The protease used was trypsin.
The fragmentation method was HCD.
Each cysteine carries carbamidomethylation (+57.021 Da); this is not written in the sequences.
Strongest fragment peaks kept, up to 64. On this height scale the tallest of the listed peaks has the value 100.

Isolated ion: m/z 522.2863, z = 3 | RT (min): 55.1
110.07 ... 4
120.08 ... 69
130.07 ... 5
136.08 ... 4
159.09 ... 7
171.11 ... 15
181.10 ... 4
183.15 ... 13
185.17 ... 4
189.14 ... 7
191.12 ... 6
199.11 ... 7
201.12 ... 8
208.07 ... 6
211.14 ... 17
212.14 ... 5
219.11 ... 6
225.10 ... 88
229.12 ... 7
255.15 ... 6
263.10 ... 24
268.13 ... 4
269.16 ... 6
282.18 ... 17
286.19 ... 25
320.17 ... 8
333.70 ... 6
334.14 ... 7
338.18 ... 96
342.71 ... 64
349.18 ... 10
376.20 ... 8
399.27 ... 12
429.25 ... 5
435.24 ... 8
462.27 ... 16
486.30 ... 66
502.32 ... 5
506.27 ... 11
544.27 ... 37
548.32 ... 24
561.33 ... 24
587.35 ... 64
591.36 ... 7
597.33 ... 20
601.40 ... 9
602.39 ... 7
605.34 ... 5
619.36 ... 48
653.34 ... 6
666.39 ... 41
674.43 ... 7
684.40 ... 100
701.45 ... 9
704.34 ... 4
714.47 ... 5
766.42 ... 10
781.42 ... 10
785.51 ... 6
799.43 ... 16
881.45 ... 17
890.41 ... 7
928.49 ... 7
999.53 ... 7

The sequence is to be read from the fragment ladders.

With a charge of 3+, the precursor at m/z 522.2863 amounts to 1563.837 Da as a neutral molecule.

y series, C-terminal residue first, counted from water plus a proton (19.018):
y(n) 189.14: +170.12 = a gap, perhaps A + V, or G + L/I
y(n) 286.19: +97.05 = P
y(n) 399.27: +113.08 = L/I
y(n) 486.30: +87.03 = S
y(n) 587.35: +101.05 = T
y(n) 684.40: +97.05 = P
y(n) 799.43: +115.03 = D
MH+ - last y ion: 765.41 = an open gap

The b series goes from the N-terminus, and its starting value is a proton (1.007):
b2 225.10: +224.09 = a gap, perhaps H + S
b3 338.18: +113.08 = L/I
b4 435.24: +97.06 = P
b5 548.32: +113.08 = L/I
b6 619.36: +71.04 = A
b7 766.42: +147.06 = F
b8 881.45: +115.03 = D

Combined: <gap 224.09>LPLAFDPTSLP<gap 170.12>. These steps give only the mass of each gap. Each L may be isoleucine.

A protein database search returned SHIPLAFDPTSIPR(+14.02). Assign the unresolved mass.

224.09: SH, 224.091 by calculation
170.12: R(+14.02), 170.117 by calculation
Its calculated mass is 1563.841 Da, and the precursor gives 1563.837.

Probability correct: 99%
Peak labels: y1 (189.14) | y2 (286.19) | y3 (399.27) | y4 (486.30) | y5 (587.35) | y6 (684.40) | y6^2 (342.71) | y7 (799.43) | b2 (225.10) | b3 (338.18) | b4 (435.24) | b5 (548.32) | b6 (619.36) | b7 (766.42) | b8 (881.45) | y2-NH3 (269.16) | y6-H2O (666.39) | y6-H2O^2 (333.70) | y7-H2O (781.42) | y8-H2O (928.49) | y9-H2O (999.53) | y11-H2O^2 (605.34) | b3-H2O (320.17) | a6 (591.36) | PT-CO internal (171.11) | PT-H2O internal (181.10) | IP-CO internal (183.15) | AF-CO internal (191.12) | PT internal (199.11) | SI internal (201.12) | IP internal (211.14) | AF internal (219.11) | FD internal (263.10) | PLA internal (282.18) | AFD internal (334.14) | PLAF internal (429.25) | PLAFD internal (544.27) | H immonium (110.07) | F immonium (120.08)